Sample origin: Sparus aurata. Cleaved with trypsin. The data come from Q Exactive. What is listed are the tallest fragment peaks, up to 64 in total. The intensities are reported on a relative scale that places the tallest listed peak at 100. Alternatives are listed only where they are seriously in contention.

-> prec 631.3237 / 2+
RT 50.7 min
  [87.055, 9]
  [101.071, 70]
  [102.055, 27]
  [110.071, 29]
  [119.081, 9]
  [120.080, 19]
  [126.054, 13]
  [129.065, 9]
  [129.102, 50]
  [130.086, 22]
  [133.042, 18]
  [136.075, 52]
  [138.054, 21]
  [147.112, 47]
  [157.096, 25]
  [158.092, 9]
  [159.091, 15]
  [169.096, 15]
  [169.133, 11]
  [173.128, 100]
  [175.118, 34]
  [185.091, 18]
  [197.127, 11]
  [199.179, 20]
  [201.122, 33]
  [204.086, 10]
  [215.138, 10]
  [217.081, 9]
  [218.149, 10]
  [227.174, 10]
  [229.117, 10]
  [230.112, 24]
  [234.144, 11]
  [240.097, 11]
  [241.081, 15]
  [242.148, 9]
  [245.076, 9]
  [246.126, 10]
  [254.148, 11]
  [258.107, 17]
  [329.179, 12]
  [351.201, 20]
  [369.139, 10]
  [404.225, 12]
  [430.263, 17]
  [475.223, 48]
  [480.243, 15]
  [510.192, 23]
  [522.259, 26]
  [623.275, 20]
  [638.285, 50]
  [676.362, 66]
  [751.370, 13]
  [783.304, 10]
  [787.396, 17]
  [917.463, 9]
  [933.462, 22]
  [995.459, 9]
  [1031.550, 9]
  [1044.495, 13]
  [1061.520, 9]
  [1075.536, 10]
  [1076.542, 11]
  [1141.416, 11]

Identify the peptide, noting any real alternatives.
SLQEQPVEGFK, firm, 99%

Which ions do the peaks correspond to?
* 147.112 = y1
* 351.201 = y3
* 480.243 = y4
* 676.362 = y6
* 933.462 = y8
* 1061.520 = y9
* 201.122 = b2
* 329.179 = b3
* 129.102 = y1-H2O
* 130.086 = y1-NH3
* 787.396 = y7-NH3
* 1044.495 = y9-NH3
* 522.259 = y9-H2O²⁺
* 173.128 = a2
* 101.071 = imm(Q)
* 102.055 = imm(E)
* 120.080 = imm(F)

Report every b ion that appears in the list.
b2 and b3.

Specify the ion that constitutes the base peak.
It is a2 at m/z 173.128: the first 2 residues (SL), charge 1+, minus CO.